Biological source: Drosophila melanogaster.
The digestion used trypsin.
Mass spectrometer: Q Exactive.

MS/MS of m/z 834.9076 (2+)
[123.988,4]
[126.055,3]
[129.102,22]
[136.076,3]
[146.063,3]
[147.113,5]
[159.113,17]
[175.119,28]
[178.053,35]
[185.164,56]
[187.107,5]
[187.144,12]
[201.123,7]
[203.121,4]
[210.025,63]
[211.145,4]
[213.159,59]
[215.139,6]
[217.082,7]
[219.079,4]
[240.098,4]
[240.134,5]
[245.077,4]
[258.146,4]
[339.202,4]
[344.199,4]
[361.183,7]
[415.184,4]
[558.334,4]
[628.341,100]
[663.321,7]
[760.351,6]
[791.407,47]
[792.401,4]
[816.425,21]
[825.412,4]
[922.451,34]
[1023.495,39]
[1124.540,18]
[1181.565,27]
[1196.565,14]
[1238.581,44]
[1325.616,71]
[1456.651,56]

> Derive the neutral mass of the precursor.
1667.801 Da, found by subtracting 1.00728 from the m/z and multiplying the difference by 2.

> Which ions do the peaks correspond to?
y1 +R (175.119) | y3 +AD (361.183) | y6 +PGI (628.341) | y7 +Y (791.407) | y8 +M (922.451) | y9 +T (1023.495) | y10 +T (1124.540) | y11 +G (1181.565) | y12 +G (1238.581) | y13 +S (1325.616) | y13^2 (663.321) | y14 +M (1456.651) | b2 +IV (213.159) | b3 +M (344.199) | a2 (185.164) | int(MS) (219.079) | int(PGIA) (339.202) | immonium Y (136.076)

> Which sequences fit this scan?
IVMSGGTTMYPGIADR
How sure: 0.99

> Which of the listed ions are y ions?
y1, y3, y6, y7, y8, y9, y10, y11, y12, y13 and y14.

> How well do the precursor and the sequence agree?
The m/z calculates to 834.9078, so the error is -0.3 ppm.

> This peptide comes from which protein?
Actin-87E (Act87E, P10981), residues 298 to 313 (other genes whose proteins hold it: 3).